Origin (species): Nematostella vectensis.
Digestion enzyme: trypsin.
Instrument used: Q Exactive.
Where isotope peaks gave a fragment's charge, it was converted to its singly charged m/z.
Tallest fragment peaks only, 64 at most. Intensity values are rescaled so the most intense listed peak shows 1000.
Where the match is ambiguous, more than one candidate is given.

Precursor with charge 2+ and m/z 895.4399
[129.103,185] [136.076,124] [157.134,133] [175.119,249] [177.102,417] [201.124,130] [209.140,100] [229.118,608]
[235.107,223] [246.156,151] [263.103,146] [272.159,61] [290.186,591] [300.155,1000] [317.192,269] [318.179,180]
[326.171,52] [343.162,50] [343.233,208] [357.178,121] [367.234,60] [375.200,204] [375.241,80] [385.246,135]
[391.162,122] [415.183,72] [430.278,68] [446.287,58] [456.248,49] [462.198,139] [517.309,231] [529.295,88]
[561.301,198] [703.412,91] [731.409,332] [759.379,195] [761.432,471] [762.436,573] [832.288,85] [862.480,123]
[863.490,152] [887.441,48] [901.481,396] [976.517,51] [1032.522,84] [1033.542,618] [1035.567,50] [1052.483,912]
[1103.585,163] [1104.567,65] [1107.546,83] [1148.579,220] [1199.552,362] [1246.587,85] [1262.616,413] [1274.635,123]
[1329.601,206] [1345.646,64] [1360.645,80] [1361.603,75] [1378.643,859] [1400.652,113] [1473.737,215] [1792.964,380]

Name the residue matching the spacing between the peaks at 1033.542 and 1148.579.
Gap of 115.037 observed, consistent with residue mass 115.027 for aspartate (D).

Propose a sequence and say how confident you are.
  IDAIDNDGNTPFSLAAR (0.99)

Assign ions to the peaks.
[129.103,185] [?] [136.076,124] [?] [157.134,133] [?] [175.119,249] [y1] [177.102,417] [?] [201.124,130] [a2] [209.140,100] [?] [229.118,608] [b2]
[235.107,223] [?] [246.156,151] [y2] [263.103,146] [?] [272.159,61] [a3] [290.186,591] [?] [300.155,1000] [b3] [317.192,269] [y3] [318.179,180] [?]
[326.171,52] [?] [343.162,50] [internal IDN] [343.233,208] [?] [357.178,121] [?] [367.234,60] [?] [375.200,204] [?] [375.241,80] [?] [385.246,135] [?]
[391.162,122] [?] [415.183,72] [internal DAID] [430.278,68] [y4] [446.287,58] [?] [456.248,49] [?] [462.198,139] [?] [517.309,231] [y5] [529.295,88] [?]
[561.301,198] [?] [703.412,91] [?] [731.409,332] [?] [759.379,195] [?] [761.432,471] [y7] [762.436,573] [?] [832.288,85] [?] [862.480,123] [y8]
[863.490,152] [?] [887.441,48] [?] [901.481,396] [?] [976.517,51] [y9] [1032.522,84] [?] [1033.542,618] [y10] [1035.567,50] [?] [1052.483,912] [?]
[1103.585,163] [?] [1104.567,65] [?] [1107.546,83] [?] [1148.579,220] [y11] [1199.552,362] [?] [1246.587,85] [?] [1262.616,413] [y12] [1274.635,123] [?]
[1329.601,206] [?] [1345.646,64] [?] [1360.645,80] [?] [1361.603,75] [?] [1378.643,859] [?] [1400.652,113] [?] [1473.737,215] [?] [1792.964,380] [?]

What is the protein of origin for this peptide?
Uncharacterized protein (NEMVEDRAFT_v1g221185, A7T238), residues 261 to 277.